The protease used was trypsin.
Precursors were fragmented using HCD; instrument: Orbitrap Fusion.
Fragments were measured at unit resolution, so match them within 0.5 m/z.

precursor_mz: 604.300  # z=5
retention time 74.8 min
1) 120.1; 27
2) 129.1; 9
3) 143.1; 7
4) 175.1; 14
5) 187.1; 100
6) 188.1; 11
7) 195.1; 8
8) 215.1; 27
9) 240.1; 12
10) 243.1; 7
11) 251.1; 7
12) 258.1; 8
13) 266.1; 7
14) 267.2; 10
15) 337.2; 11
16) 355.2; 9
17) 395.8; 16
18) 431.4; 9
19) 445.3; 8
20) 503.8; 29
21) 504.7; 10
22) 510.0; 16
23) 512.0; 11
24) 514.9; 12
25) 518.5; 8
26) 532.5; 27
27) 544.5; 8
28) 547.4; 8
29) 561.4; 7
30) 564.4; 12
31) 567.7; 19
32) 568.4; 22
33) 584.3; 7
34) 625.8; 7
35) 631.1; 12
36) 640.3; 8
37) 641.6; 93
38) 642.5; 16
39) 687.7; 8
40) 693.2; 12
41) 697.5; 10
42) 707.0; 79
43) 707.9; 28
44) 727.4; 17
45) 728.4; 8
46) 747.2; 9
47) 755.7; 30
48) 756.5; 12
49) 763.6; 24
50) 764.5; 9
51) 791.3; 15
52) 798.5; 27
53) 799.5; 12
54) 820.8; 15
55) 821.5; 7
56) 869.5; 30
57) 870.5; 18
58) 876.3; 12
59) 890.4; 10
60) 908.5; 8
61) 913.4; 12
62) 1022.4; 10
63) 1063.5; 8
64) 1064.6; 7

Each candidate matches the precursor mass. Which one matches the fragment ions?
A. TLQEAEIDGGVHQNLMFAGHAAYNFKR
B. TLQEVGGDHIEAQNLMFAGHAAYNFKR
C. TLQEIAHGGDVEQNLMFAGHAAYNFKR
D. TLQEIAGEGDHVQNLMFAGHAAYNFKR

C fits best. How many b and y ions match? 22 for A, 21 for B, 24 for C and 21 for D.

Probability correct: 99%
Labelled peaks:
120.1: imm(F)
175.1: y1
187.1: a2
215.1: b2
512.0: b10^2
532.5: y9^2
561.4: b11^2
564.4: y4
625.8: b12^2
641.6: y11^2
707.0: y12^2
727.4: y5
728.4: y5 M+1
747.2: b14^2
763.6: y13^2
798.5: y6
799.5: y6 M+1
820.8: y14^2
869.5: y7
870.5: y7 M+1
1022.4: b10
1063.5: y9